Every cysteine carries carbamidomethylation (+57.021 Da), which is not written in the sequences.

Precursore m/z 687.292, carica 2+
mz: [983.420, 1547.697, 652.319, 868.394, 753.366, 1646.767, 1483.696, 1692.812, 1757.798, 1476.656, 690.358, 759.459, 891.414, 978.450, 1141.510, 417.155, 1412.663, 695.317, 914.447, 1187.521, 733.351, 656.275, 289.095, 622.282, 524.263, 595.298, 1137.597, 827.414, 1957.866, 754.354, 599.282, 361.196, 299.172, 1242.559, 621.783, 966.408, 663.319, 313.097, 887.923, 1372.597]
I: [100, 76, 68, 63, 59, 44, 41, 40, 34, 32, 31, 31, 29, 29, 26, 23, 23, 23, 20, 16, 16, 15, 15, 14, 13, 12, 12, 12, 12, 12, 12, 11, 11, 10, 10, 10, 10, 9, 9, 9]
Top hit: ADGFDDTGAYWR [confident]
Elemental formula: C61H80N16O21; Intensity explained: 31%; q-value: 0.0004
Assignments: y_2 361.196 | y_3 524.263 | y_4 595.298 | y_5 652.319 | y_6 753.366 | y_7 868.394 | y_8 983.420

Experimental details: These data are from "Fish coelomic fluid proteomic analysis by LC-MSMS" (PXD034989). Proteins were cut into peptides with trypsin. Data acquired on timsTOF Pro.